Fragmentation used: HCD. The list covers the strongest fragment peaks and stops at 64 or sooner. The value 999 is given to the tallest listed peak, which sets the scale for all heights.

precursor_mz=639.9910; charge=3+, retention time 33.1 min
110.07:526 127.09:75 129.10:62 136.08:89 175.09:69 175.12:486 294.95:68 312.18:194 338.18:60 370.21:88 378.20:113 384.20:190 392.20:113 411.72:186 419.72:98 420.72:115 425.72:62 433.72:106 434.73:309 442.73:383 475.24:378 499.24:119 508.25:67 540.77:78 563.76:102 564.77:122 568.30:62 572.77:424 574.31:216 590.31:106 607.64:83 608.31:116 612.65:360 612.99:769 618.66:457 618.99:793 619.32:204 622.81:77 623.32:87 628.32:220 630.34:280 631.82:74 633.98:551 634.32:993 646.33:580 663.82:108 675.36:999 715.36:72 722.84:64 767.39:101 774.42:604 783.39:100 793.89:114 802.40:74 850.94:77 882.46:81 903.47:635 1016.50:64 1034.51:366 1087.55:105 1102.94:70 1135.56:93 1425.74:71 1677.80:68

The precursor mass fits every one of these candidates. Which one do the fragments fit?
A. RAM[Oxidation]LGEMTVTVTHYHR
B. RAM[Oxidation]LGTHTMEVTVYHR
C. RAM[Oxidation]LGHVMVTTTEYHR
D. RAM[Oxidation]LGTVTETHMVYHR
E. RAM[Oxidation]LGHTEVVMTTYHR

B: RAM[Oxidation]LGTHTMEVTVYHR. Matched b and y ions by option: 4 for A, 16 for B, 3 for C, 5 for D and 6 for E.

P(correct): 99%
What each peak is: y5+ at 675.36; precursor-NH3+++ at 634.32; precursor-CH4SO+++ 13C at 618.99; y7+ at 903.47; y6+ at 774.42; b6+ at 646.33; precursor-H2O+++ at 633.98; imm(H) at 110.07; y1+ at 175.12; precursor-CH4SO+++ at 618.66; b10++ at 572.77; b8++ at 442.73; y3+ at 475.24; y8+ at 1034.51; b6-H2O+ at 628.32; y4+ at 574.31; y2+ at 312.18; b9-H2O++ at 499.24; b7++ at 392.20; b12-H2O++ at 663.82; b8-H2O++ at 433.72; b10-H2O++ at 563.76; b7+ at 783.39; y9+ at 1135.56; imm(Y) at 136.08; b9++ at 508.25; y8-H2O+ at 1016.50; y5++ at 338.18